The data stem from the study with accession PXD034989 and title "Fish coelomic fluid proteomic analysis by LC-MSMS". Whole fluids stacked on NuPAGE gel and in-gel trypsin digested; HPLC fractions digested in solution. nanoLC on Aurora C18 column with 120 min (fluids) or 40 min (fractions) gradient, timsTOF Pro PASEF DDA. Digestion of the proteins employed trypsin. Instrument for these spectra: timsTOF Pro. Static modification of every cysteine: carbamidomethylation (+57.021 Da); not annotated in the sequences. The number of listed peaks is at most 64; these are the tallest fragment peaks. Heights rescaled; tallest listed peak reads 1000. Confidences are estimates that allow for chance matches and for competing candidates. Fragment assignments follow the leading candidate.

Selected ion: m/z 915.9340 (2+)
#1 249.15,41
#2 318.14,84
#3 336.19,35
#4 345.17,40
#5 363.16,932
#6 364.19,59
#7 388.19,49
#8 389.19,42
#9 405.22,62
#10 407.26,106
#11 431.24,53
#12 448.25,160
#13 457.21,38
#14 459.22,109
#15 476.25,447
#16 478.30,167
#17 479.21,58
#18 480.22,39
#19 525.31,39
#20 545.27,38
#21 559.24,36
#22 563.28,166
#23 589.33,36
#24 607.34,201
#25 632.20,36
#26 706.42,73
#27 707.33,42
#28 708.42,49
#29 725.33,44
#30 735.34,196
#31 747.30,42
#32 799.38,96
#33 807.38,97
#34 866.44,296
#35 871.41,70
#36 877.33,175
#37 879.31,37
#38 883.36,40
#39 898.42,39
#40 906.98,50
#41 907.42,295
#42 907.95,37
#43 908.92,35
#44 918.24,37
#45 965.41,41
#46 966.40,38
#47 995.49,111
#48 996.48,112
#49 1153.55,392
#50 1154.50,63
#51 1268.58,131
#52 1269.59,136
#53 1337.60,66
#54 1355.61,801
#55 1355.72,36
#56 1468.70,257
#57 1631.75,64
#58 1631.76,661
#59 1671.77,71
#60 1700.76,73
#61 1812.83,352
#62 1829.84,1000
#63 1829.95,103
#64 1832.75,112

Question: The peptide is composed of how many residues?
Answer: Its length is 16 residues.

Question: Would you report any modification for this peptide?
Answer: No, there is none to report.

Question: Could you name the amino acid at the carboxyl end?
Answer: Lysine, symbol K.

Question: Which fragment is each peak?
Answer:
ion	m/z
y3+	407.26
y4+	478.30
y5+	607.34
y6+	706.42
y7+	866.44
y8+	995.49
y10+	1153.55
y11+	1268.58
y12+	1355.61
y13+	1468.70
y14+	1631.76
b3+	363.16
b4+	476.25
b5+	563.28
y5-H2O+	589.33
y12-H2O+	1337.60
y14-H2O++	807.38
y15-H2O++	871.41
b4-NH3+	459.22
b5-H2O+	545.27
a4+	448.25
precursor-NH3++	907.42
internal YIS	364.19
internal YISD	479.21
y11+ M+1	1269.59

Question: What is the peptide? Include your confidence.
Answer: AQYISDGTECVEAFLK (confidence 99%)

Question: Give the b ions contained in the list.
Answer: b3, b4 and b5.

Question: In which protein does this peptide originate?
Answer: Complement C3 isoform X1 (LOC106564830, A0A1S3L7F1, Salmo salar), residues 703 to 718; it is shared, with other genes numbering 1.

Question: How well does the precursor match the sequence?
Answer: The expected m/z is 915.9326, making the error +1.6 ppm.

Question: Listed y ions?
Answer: y3, y4, y5, y6, y7, y8, y10, y11, y12, y13 and y14.